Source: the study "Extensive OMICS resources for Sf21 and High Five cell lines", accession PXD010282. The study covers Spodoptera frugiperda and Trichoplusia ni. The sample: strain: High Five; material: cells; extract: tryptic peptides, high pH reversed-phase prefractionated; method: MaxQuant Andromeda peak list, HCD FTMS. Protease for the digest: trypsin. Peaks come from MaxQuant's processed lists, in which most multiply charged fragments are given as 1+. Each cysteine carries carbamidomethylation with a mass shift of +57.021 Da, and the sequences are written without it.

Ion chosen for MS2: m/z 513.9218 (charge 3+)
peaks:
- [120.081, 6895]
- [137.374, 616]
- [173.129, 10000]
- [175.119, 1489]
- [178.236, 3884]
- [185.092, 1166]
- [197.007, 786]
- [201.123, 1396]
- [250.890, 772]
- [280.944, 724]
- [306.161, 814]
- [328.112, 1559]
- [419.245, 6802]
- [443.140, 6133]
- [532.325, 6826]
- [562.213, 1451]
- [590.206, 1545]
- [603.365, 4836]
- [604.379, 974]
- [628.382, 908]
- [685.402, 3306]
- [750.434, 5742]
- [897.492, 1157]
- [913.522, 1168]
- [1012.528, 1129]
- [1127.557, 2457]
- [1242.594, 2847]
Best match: TVPDDDFFALLMR - confident, 99%
Explained intensity: 80%
Backbone bonds with an ion: 11 of 12
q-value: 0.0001
Order taken from the database: T1-V2
Peak labels: 120.081 (imm F) | 173.129 (a_2) | 175.119 (y_1) | 201.123 (b_2) | 306.161 (y_2) | 328.112 (int. PDD) | 419.245 (y_3) | 443.140 (int. PDDD) | 532.325 (y_4) | 590.206 (int. PDDDF) | 603.365 (y_5) | 750.434 (y_6) | 897.492 (y_7) | 1012.528 (y_8) | 1127.557 (y_9) | 1242.594 (y_10)